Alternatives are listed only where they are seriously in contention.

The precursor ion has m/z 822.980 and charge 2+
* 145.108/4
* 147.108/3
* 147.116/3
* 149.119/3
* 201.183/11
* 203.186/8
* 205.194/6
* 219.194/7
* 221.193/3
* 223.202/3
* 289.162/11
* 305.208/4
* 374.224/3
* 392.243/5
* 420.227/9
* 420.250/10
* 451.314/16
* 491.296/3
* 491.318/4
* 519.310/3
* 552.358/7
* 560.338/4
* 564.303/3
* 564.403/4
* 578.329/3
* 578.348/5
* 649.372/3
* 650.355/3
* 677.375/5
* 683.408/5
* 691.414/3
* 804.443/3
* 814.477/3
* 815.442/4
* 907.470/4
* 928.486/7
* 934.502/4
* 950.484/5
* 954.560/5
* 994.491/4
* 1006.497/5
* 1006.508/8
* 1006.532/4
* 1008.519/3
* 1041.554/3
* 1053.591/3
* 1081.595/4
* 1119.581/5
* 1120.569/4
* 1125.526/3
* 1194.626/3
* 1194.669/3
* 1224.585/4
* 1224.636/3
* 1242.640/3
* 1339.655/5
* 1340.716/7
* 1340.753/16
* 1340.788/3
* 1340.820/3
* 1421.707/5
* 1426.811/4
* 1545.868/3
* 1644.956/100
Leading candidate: (+304.21)-SVSINEFLK(+304.21)
ID confidence: probable, 90%
Not ruled out: none close
Mods: an iTRAQ 8-plex tag on the N-terminus and an iTRAQ 8-plex tag on K9; Stretches of unproven order: N5-E6
Annotation:
b1	392.243
y1	451.314
b2	491.318
b3-H2O	560.338
y2	564.403
b3	578.348
prec-NH3++	814.477
b6	934.502
y5	954.560
a7	1053.591
b7	1081.595
b8	1194.669

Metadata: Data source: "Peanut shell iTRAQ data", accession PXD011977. Species sampled: Arachis hypogaea. Sample details: run type: fraction series; material: shell; extract: high-pH reversed-phase peptide fraction; itraq channels: mixed treatment conditions. The protease here was trypsin. Mass spectrometer used: TripleTOF 5600.